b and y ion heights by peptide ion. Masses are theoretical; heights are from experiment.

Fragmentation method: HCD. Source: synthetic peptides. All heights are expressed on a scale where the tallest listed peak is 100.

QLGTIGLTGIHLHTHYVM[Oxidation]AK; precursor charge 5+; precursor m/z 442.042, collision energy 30
147.113 : 44 y_1 | 218.150 : 24 y_2
242.150 : 50 b_2 | 299.171 : 10 b_3
365.185 : 64 y_3 | 382.692 : 33 y_6^2
400.219 : 100 b_4 | 418.213 : 48 y_10^3
433.215 : 31 y_7^2 | 455.908 : 14 y_11^3
464.254 : 23 y_4 | 474.915 : 40 y_12^3
501.745 : 24 y_8^2 | 508.598 : 78 y_13^3
546.292 : 20 y_14^3 | 558.287 : 29 y_9^2
570.325 : 24 b_6 | 626.816 : 85 y_10^2
627.317 : 85 y_5 | 683.358 : 9 y_11^2
711.869 : 61 y_12^2 | 762.393 : 81 y_13^2
764.376 : 30 y_6 | 865.424 : 15 y_7
1002.483 : 26 y_8

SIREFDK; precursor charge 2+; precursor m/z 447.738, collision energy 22
147.113 : 45 y_1 | 201.123 : 6 b_2
262.140 : 9 y_2 | 357.224 : 4 b_3
374.685 : 5 b_6^2 | 404.222 : 1 y_6^2
409.208 : 9 y_3 | 486.267 : 13 b_4
538.251 : 3 y_4 | 633.336 : 14 b_5
694.352 : 10 y_5 | 748.362 : 100 b_6

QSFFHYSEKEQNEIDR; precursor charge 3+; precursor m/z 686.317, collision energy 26
175.119 : 40 y_1 | 216.098 : 22 b_2
290.146 : 7 y_2 | 363.166 : 13 b_3
403.230 : 22 y_3 | 452.212 : 5 y_7^2
516.259 : 17 y_8^2 | 532.273 : 17 y_4
580.781 : 4 y_9^2 | 624.297 : 41 y_10^2
642.288 : 6 b_10^2 | 646.315 : 40 y_5
647.294 : 6 b_5 | 705.828 : 83 y_11^2
706.318 : 51 b_11^2 | 774.358 : 100 y_12^2
774.374 : 100 y_6 | 810.357 : 5 b_6
847.892 : 60 y_13^2 | 903.417 : 33 y_7
921.426 : 63 y_14^2 | 941.916 : 11 b_15^2
964.942 : 31 y_15^2 | 1026.432 : 4 b_8
1247.586 : 5 y_10

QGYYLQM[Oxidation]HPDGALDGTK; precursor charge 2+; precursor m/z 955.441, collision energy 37
147.113 : 24 y_1 | 186.087 : 25 b_2
248.160 : 17 y_2 | 305.182 : 56 y_3
349.151 : 63 b_3 | 420.209 : 23 y_4
512.214 : 4 b_4 | 533.293 : 14 y_5
625.298 : 6 b_5 | 661.352 : 50 y_7
776.378 : 16 y_8 | 781.369 : 4 y_14^2
873.431 : 100 y_9 | 900.392 : 4 b_7
1010.490 : 19 y_10

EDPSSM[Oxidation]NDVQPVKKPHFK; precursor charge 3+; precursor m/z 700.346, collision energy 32
147.113 : 27 y_1 | 245.077 : 20 b_2
294.181 : 21 y_2 | 392.745 : 9 y_6^2
431.240 : 13 y_3 | 490.806 : 45 y_8^2
528.293 : 88 y_4 | 604.369 : 8 y_10^2
656.388 : 26 y_5 | 718.904 : 21 y_12^2
784.483 : 21 y_6 | 792.422 : 9 y_13^2
835.938 : 47 y_14^2 | 879.454 : 41 y_15^2
883.551 : 9 y_7 | 927.980 : 28 y_16^2
980.604 : 100 y_8 | 1207.731 : 9 y_10

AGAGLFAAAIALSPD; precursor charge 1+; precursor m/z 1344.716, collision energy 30
231.098 : 9 y_2 | 318.130 : 5 y_3
370.208 : 15 b_5 | 517.277 : 29 b_6
588.314 : 40 b_7 | 659.351 : 68 b_8
730.388 : 100 b_9 | 843.472 : 55 b_10
914.509 : 39 b_11 | 1027.594 : 7 b_12
1114.625 : 5 b_13

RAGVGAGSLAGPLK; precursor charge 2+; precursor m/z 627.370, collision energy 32
147.113 : 41 y_1 | 228.146 : 1 b_2
260.197 : 5 y_2 | 328.677 : 2 b_8^2
357.250 : 34 y_3 | 384.235 : 2 b_4
385.219 : 8 b_9^2 | 414.271 : 47 y_4
420.738 : 14 b_10^2 | 435.756 : 1 y_10^2
441.257 : 1 b_5 | 449.249 : 11 b_11^2
485.308 : 18 y_5 | 497.775 : 6 b_12^2
512.294 : 4 b_6 | 554.317 : 2 b_13^2
569.315 : 4 b_7 | 598.392 : 4 y_6
656.347 : 16 b_8 | 685.424 : 2 y_7
742.446 : 6 y_8 | 769.432 : 21 b_9
813.483 : 7 y_9 | 840.469 : 42 b_10
870.504 : 9 y_10 | 897.490 : 100 b_11
969.573 : 1 y_11 | 994.543 : 1 b_12
1026.594 : 3 y_12 | 1097.631 : 4 y_13
1107.627 : 26 b_13

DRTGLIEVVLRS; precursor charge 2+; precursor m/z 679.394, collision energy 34
106.050 : 2 y_1 | 262.151 : 2 y_2
272.135 : 7 b_2 | 328.690 : 1 b_6^2
373.183 : 1 b_3 | 375.235 : 2 y_3
393.211 : 3 b_7^2 | 442.745 : 4 b_8^2
474.303 : 4 y_4 | 492.280 : 2 b_9^2
543.289 : 2 b_5 | 573.372 : 12 y_5
621.880 : 100 y_11^2 | 626.872 : 21 b_11^2
656.373 : 3 b_6 | 702.414 : 12 y_6
785.415 : 16 b_7 | 815.499 : 10 y_7
884.484 : 10 b_8 | 928.583 : 3 y_8
983.552 : 9 b_9 | 985.604 : 8 y_9
1086.652 : 11 y_10 | 1096.636 : 4 b_10

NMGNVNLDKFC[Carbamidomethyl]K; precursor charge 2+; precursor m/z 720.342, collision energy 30
147.113 : 26 y_1 | 246.091 : 76 b_2
303.112 : 25 b_3 | 307.143 : 44 y_2
417.155 : 39 b_4 | 454.212 : 34 y_3
462.734 : 2 y_7^2 | 512.268 : 8 y_8^2
516.224 : 28 b_5 | 569.290 : 11 y_9^2
582.307 : 38 y_4 | 597.800 : 62 y_10^2
630.266 : 2 b_6 | 663.321 : 48 y_11^2
697.334 : 36 y_5 | 743.350 : 3 b_7
810.418 : 32 y_6 | 858.377 : 7 b_8
924.461 : 99 y_7 | 1023.529 : 35 y_8
1133.541 : 9 b_10 | 1137.572 : 29 y_9
1194.594 : 100 y_10 | 1293.571 : 3 b_11

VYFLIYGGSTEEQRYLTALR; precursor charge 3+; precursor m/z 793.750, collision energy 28
175.119 : 2 y_1 | 263.139 : 22 b_2
359.240 : 1 y_3 | 410.207 : 25 b_3
460.288 : 1 y_4 | 510.801 : 2 y_8^2
523.292 : 13 b_4 | 573.372 : 1 y_5
575.322 : 1 y_9^2 | 636.376 : 5 b_5
639.844 : 1 y_10^2 | 690.367 : 2 y_11^2
733.884 : 3 y_12^2 | 736.435 : 1 y_6
762.394 : 13 y_13^2 | 790.905 : 51 y_14^2
799.439 : 1 b_6 | 856.460 : 1 b_7
872.437 : 100 y_15^2 | 928.979 : 50 y_16^2
985.521 : 23 y_17^2 | 1020.595 : 1 y_8
1059.055 : 27 y_18^2 | 1140.587 : 2 y_19^2

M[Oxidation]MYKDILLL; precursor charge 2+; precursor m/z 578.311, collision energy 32
132.102 : 39 y_1 | 245.186 : 54 y_2
279.083 : 17 b_2 | 399.680 : 8 b_6^2
442.146 : 32 b_3 | 456.222 : 5 b_7^2
570.241 : 3 b_4 | 685.268 : 38 b_5
798.352 : 98 b_6 | 877.539 : 4 y_7
911.437 : 100 b_7 | 1024.521 : 9 b_8

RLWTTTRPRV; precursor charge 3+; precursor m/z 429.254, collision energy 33
118.086 : 44 y_1 | 186.124 : 11 y_3^2
228.640 : 10 b_3^2 | 270.192 : 36 b_2
314.698 : 13 y_5^2 | 365.222 : 4 y_6^2
371.240 : 100 y_3 | 415.746 : 11 y_7^2
456.272 : 66 b_3 | 458.262 : 23 b_7^2
506.788 : 15 b_8^2 | 508.785 : 67 y_8^2
557.319 : 51 b_4 | 565.327 : 82 y_9^2
658.367 : 21 b_5

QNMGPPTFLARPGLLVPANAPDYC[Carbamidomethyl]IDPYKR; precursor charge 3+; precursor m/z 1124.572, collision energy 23
175.119 : 13 y_1 | 243.109 : 24 b_2
374.149 : 20 b_3 | 431.171 : 17 b_4
557.771 : 9 y_8^2 | 563.330 : 63 y_4
663.811 : 27 y_10^2 | 678.357 : 6 y_5
797.432 : 15 b_15^2 | 840.396 : 100 y_14^2
846.966 : 59 b_16^2 | 931.011 : 7 b_18^2
1023.551 : 25 b_20^2 | 1080.051 : 12 y_19^2
1114.535 : 15 y_8 | 1129.591 : 8 b_22^2
1158.102 : 7 y_20^2 | 1326.615 : 41 y_10
1405.194 : 18 b_26^2 | 1422.747 : 10 y_25^2
1471.273 : 20 y_26^2 | 1499.784 : 31 y_27^2
1565.304 : 14 y_28^2 | 1582.732 : 9 y_13
1679.785 : 41 y_14 | 1692.925 : 19 b_16